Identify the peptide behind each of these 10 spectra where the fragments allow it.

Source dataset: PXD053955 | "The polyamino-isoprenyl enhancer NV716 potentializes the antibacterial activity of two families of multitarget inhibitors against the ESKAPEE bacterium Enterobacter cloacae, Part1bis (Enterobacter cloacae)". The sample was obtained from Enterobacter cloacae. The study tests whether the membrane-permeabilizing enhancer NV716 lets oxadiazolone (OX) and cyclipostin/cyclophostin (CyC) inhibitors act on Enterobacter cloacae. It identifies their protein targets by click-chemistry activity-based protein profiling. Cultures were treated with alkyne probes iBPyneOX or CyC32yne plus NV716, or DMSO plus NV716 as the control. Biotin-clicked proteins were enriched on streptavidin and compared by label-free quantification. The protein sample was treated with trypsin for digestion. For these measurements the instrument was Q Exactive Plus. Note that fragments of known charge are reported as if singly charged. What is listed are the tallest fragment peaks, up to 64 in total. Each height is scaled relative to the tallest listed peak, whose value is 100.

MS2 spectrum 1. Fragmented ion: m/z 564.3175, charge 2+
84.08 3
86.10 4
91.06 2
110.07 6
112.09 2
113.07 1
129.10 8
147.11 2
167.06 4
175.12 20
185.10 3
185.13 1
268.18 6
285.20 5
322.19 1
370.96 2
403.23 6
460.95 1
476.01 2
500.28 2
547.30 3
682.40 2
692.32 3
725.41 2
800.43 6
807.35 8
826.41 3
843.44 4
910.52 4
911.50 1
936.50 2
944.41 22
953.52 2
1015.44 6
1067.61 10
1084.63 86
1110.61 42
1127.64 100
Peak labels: y1 (175.12), y3 (403.23), y7 (843.44), b2 (285.20), b6 (725.41), b8 (953.52), y7-NH3 (826.41), b2-NH3 (268.18), b8-NH3 (936.50), immonium K-NH3 (84.08), immonium L/I (86.10), immonium R-NH3 (112.09)
First choice: KRPGK(carb)DLDR
Conf.: 0.35
Precursor neutral mass: 1126.620 Da

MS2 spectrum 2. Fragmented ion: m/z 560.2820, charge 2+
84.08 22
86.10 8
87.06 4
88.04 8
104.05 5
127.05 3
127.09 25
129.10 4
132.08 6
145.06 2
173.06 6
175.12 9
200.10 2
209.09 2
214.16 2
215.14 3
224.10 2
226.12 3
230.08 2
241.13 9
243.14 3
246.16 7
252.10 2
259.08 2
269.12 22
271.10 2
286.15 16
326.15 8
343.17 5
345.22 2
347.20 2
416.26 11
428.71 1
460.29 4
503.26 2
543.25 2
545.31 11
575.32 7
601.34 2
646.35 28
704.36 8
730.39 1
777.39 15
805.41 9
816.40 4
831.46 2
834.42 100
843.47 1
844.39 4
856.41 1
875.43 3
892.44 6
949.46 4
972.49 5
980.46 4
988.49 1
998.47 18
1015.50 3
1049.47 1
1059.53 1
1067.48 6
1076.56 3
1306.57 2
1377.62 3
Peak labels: y1 (175.12), y2 (246.16), y3 (345.22), y4 (416.26), y5 (545.31), y6 (646.35), y7 (777.39), y8 (834.42), y9++ (503.26), b2 (286.15), b3 (343.17), y8-H2O (816.40), y9-NH3 (988.49), b2-NH3 (269.12), b3-NH3 (326.15), a1 (87.06), immonium M (104.05)
First choice: NK(carb)GMTEAVAR
Conf.: 0.90
Formula: C44H78N16O16S
Precursor neutral mass: 1118.549 Da
Residues whose order the peaks leave open: none

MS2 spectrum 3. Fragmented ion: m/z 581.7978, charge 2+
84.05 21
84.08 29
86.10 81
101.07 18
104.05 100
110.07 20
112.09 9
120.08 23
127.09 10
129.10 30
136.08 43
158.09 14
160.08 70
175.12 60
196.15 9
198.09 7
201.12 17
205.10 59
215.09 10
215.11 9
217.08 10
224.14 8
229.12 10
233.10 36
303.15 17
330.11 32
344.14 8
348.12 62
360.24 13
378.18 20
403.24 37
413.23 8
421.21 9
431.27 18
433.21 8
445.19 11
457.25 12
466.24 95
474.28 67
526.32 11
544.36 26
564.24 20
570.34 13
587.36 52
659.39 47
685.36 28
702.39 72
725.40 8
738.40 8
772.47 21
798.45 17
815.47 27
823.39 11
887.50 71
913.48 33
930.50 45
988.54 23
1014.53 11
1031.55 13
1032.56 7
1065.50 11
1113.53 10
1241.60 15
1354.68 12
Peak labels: y1 (175.12), y3 (403.24), y4 (474.28), y5 (587.36), y6 (702.39), y7 (815.47), y8 (930.50), y9 (1031.55), b2 (233.10), b3 (348.12), y1-NH3 (158.09), y4-NH3 (457.25), y5-NH3 (570.34), y6-NH3 (685.36), y7-NH3 (798.45), y8-NH3 (913.48), y9-NH3 (1014.53), b2-H2O (215.09), b3-H2O (330.11), a2 (205.10), DL-CO internal (201.12), TD internal (217.08), DL internal (229.12), DLD internal (344.14), TDLD internal (445.19), immonium L/I (86.10), immonium M (104.05), immonium R-NH3 (112.09)
First choice: MTDLDLAGK(carb)R
Conf.: 0.85
Formula: C47H83N15O17S
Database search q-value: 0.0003
Precursor neutral mass: 1161.581 Da
Residues whose order the peaks leave open: G8-K9

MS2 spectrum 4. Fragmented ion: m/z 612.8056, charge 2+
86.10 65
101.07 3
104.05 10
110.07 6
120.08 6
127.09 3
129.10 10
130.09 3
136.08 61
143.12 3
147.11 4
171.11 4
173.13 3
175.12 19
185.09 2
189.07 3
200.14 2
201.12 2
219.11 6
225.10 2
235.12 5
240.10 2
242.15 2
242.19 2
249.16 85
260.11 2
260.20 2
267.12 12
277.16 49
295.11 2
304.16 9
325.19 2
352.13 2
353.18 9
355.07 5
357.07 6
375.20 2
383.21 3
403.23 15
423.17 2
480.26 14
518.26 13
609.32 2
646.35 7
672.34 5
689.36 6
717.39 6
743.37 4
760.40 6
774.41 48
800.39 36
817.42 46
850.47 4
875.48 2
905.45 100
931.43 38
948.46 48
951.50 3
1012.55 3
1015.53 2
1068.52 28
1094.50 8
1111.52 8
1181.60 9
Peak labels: y1 (175.12), y2 (304.16), y3 (403.23), y4 (518.26), y5 (689.36), y6 (760.40), y7 (817.42), y8 (948.46), y9 (1111.52), b2 (277.16), y5-NH3 (672.34), y6-NH3 (743.37), y7-NH3 (800.39), y8-NH3 (931.43), y9-NH3 (1094.50), a2 (249.16), MG internal (189.07), MGA internal (260.11), YM-CO internal (267.12), YM internal (295.11), YMG internal (352.13), YMGA internal (423.17), immonium L/I (86.10), immonium M (104.05), immonium Y (136.08)
First choice: IYMGAK(carb)DVER
Conf.: 0.90
Formula: C52H85N15O17S
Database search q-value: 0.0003
Precursor neutral mass: 1223.597 Da
Residues whose order the peaks leave open: none

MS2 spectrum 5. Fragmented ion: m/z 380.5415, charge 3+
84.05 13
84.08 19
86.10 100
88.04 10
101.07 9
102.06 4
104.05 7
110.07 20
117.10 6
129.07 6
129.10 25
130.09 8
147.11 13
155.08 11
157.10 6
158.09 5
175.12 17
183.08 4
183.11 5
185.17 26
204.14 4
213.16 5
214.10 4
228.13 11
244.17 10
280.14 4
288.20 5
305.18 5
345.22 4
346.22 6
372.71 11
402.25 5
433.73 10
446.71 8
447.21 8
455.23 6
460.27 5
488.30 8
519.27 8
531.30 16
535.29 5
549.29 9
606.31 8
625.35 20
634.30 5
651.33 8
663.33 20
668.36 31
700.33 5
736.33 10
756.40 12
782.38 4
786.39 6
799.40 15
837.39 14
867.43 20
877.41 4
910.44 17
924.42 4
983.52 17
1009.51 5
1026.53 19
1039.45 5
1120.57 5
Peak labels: y1 (175.12), y2 (346.22), y4 (531.30), y5 (668.36), y6 (799.40), y8 (1026.53), b2 (213.16), y1-NH3 (158.09), y5-NH3 (651.33), y6-NH3 (782.38), y7-NH3 (910.44), y8-NH3 (1009.51), b4-NH3 (455.23), b6-NH3 (663.33), a2 (185.17), VQ internal (228.13), immonium Q-NH3 (84.05), immonium L/I (86.10), immonium Q (101.07), immonium M (104.05), immonium H (110.07)
First choice: IVQMHANK(carb)R
Conf.: 0.90
Formula: C47H82N18O13S
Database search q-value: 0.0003
Precursor neutral mass: 1138.603 Da
Residues whose order the peaks leave open: A6-N7

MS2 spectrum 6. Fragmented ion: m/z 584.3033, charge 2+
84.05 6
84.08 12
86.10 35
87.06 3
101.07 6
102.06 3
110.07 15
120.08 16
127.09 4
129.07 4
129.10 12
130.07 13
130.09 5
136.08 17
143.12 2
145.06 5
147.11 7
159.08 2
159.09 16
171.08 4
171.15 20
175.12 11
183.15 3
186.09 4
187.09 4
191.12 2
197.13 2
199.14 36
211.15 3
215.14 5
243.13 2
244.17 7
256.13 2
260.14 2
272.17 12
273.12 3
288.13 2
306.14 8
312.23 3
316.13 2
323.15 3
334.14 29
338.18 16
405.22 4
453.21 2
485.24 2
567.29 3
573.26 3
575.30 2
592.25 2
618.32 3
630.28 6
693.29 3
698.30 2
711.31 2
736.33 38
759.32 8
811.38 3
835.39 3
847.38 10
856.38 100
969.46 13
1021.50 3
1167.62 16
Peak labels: y1 (175.12), y2 (272.17), y4 (573.26), y5 (630.28), y6 (759.32), y7 (856.38), y8 (969.46), y8++ (485.24), b2 (199.14), b3 (312.23), a2 (171.15), precursor-H2O++ (575.30), LP-CO internal (183.15), LP internal (211.15), immonium E-H2O (84.05), immonium L/I (86.10), immonium E (102.06)
First choice: VVLPEGDE(cam)PR
Conf.: 0.40
Other contenders: VVLPEGD(cam)EPR - 0.35
Precursor neutral mass: 1166.592 Da

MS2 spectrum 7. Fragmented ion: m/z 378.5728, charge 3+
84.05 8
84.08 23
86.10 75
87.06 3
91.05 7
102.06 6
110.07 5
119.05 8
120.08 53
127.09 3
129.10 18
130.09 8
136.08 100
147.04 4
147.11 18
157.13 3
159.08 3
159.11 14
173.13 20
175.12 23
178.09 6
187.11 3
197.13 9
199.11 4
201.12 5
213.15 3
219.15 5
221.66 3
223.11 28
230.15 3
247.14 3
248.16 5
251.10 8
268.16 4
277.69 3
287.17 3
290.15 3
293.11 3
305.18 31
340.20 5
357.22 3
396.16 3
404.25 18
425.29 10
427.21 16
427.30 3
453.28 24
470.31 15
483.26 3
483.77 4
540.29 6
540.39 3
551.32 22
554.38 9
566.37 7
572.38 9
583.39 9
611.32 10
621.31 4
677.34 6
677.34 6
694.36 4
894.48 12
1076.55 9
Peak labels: y1 (147.11), y2 (248.16), y3 (305.18), y4 (404.25), y5 (551.32), b3 (357.22), b4 (470.31), b5 (583.39), y1-H2O (129.10), y1-NH3 (130.09), y2-H2O (230.15), y3-H2O (287.17), b3-NH3 (340.20), b4-NH3 (453.28), b5-NH3 (566.37), immonium K-NH3 (84.08), immonium L/I (86.10), immonium F (120.08)
First choice: KGK(carb)ILFVGTK
Conf.: 0.45
Other contenders: K(carb)GKILFVGTK - 0.40
Precursor neutral mass: 1132.697 Da

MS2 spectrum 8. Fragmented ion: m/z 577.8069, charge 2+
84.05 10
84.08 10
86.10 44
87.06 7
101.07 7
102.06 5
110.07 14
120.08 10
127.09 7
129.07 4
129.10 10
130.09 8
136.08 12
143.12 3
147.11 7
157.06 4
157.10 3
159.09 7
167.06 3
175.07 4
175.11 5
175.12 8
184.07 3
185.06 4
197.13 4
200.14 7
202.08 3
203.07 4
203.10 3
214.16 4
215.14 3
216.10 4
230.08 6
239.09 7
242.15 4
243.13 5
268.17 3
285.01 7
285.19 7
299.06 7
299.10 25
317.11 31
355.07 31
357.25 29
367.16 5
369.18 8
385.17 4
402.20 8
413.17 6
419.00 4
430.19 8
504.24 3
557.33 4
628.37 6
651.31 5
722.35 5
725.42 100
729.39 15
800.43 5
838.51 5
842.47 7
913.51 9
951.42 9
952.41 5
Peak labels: y1 (147.11), y3 (357.25), y5 (557.33), y6 (628.37), y7 (725.42), y8 (838.51), b2 (202.08), b3 (317.11), b4 (430.19), y1-H2O (129.10), y1-NH3 (130.09), b2-H2O (184.07), b2-NH3 (185.06), b3-H2O (299.10), b4-NH3 (413.17), b7-H2O (651.31), a1 (87.06), a4 (402.20), SN(deam)-CO internal (175.07), SN(deam) internal (203.07), PAAE internal (369.18), immonium E-H2O (84.05), immonium K-NH3 (84.08), immonium L/I (86.10), immonium E (102.06)
First choice: NSN(deam)LPAAEPLK
Conf.: 0.70
Other contenders: N(deam)SNLPAAEPLK - 0.25
Precursor neutral mass: 1153.599 Da

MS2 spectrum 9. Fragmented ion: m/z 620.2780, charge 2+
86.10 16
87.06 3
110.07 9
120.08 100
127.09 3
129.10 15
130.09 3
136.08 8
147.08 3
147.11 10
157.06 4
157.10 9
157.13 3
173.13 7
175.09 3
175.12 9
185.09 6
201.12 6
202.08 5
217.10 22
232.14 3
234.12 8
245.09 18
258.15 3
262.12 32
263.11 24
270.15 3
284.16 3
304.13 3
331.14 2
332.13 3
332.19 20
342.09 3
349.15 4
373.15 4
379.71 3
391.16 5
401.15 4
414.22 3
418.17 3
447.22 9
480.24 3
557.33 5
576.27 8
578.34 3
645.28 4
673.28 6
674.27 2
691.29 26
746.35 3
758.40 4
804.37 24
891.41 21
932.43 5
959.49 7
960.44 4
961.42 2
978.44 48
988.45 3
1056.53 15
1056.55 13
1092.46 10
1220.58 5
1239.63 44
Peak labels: y1 (147.11), y3 (332.19), y4 (447.22), y6 (691.29), y7 (804.37), y8 (891.41), y9 (978.44), b2 (262.12), b3 (349.15), y1-H2O (129.10), y1-NH3 (130.09), y2-NH3 (258.15), y6-H2O (673.28), y6-NH3 (674.27), b2-NH3 (245.09), b3-H2O (331.14), b3-NH3 (332.13), b4-H2O (418.17), a2 (234.12), SL-CO internal (173.13), SL internal (201.12), NS internal (202.08), immonium L/I (86.10), immonium N (87.06), immonium F (120.08)
First choice: FNSSLS(fo)EDGQK
Conf.: 0.90
Formula: C51H78N14O22
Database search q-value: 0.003
Precursor neutral mass: 1238.541 Da
Residues whose order the peaks leave open: F1-N2, S6-E7, G9-Q10

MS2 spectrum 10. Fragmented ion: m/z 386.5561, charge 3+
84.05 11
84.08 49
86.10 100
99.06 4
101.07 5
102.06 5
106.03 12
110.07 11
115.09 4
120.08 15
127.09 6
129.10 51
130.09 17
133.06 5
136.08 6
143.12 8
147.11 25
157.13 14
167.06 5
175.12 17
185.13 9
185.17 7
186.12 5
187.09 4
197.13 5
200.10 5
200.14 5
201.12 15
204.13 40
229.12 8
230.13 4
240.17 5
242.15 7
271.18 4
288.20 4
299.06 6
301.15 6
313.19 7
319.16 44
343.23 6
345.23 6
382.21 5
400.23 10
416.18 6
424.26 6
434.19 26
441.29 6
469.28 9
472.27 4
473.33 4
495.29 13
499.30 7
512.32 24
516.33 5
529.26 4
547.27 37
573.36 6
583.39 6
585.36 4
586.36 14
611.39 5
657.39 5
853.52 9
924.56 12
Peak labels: y1 (147.11), y2 (204.13), y3 (319.16), y4 (434.19), y5 (547.27), b2 (200.14), b4 (441.29), b5 (512.32), b6 (611.39), y1-H2O (129.10), y1-NH3 (130.09), y2-H2O (186.12), y3-H2O (301.15), y4-H2O (416.18), b4-NH3 (424.26), b5-NH3 (495.29), a6 (583.39), QA internal (200.10), LD-CO internal (201.12), LD internal (229.12), LQ internal (242.15), LQA internal (313.19), immonium Q-NH3 (84.05), immonium K-NH3 (84.08), immonium L/I (86.10), immonium Q (101.07)
First choice: AKLQAVLDN(deam)GK
Conf.: 0.99
Formula: C50H88N14O17
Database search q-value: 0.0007
Precursor neutral mass: 1156.646 Da
Residues whose order the peaks leave open: A1-K2, L3-Q4